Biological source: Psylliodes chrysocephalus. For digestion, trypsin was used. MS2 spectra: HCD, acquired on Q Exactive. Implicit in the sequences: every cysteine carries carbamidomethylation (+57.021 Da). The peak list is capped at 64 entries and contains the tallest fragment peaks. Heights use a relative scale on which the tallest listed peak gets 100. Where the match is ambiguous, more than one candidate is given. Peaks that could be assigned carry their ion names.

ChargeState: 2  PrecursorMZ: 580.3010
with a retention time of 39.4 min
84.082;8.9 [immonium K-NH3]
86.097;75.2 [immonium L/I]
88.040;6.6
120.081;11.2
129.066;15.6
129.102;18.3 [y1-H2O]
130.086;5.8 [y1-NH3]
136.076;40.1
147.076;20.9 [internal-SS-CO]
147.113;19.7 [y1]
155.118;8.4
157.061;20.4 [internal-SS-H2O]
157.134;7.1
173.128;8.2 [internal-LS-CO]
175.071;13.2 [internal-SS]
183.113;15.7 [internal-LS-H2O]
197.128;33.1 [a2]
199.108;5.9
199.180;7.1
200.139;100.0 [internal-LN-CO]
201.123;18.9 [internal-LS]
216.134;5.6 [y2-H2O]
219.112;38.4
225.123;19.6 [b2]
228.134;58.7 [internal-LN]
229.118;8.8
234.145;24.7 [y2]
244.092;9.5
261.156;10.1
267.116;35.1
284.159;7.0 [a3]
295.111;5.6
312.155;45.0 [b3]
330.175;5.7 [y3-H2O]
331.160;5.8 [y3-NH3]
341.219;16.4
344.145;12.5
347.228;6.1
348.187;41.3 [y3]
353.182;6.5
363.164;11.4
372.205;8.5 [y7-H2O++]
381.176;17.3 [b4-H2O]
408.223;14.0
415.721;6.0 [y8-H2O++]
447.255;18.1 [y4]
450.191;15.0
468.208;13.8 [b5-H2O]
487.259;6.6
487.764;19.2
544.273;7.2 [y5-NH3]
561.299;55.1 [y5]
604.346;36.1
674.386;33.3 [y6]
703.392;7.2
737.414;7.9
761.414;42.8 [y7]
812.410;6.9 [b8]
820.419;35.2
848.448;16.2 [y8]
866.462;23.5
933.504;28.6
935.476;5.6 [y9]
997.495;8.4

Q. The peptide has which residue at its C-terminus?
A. K (lysine).

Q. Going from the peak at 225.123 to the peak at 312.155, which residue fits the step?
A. The residue matching the gap of 87.032 is serine (S), residue mass 87.032.

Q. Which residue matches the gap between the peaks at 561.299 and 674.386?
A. Delta = 113.087; match: leucine or isoleucine (L/I) (residue mass 113.084).

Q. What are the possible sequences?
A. [Gln->pyro-Glu]-QLSSSLNVNSK
Confidence in the match: firm, 99%
Runners-up: none

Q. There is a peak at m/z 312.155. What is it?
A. The peak at m/z 312.155 comes from b3, that is, the first 3 residues (QLS), charge 1+.

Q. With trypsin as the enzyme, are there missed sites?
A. No site was missed.